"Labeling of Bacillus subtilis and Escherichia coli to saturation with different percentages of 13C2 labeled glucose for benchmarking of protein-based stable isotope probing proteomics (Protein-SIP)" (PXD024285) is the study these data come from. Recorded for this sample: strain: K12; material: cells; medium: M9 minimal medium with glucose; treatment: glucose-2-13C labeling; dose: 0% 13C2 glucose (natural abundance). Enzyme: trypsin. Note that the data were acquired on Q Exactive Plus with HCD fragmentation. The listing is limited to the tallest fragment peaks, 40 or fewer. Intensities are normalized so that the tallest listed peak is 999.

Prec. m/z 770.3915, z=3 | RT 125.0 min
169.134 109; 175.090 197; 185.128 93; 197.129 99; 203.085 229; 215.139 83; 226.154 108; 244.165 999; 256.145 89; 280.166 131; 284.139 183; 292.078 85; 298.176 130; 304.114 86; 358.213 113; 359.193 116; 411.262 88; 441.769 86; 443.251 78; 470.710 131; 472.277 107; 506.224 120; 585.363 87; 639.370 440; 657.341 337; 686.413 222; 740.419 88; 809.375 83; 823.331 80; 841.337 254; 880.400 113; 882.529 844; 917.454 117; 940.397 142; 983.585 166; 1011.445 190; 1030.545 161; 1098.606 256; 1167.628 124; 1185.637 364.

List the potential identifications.
MAMC[Carbamidomethyl]FSLVALSDTPVTILDPK - 99%

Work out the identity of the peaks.
244.17 → y2
359.19 → y3
472.28 → y4
585.36 → y5
686.41 → y6
882.53 → y8
441.77 → y8²⁺
983.59 → y9
1098.61 → y10
1185.64 → y11
203.09 → b2
841.34 → b7
1011.45 → b9
226.15 → y2-H2O
1167.63 → y11-H2O
823.33 → b7-H2O
175.09 → a2
169.13 → int. PV-CO
185.13 → int. AL
197.13 → int. PV
215.14 → int. TI
280.17 → int. TPV-H2O
292.08 → int. MC[Carbamidomethyl]
298.18 → int. TPV
304.11 → int. SDT
411.26 → int. PVTI
443.25 → int. TILD
639.37 → int. PVTILD

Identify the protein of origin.
3-phosphoshikimate 1-carboxyvinyltransferase (aroA, P0A6D4, Escherichia coli), residues 387 to 407.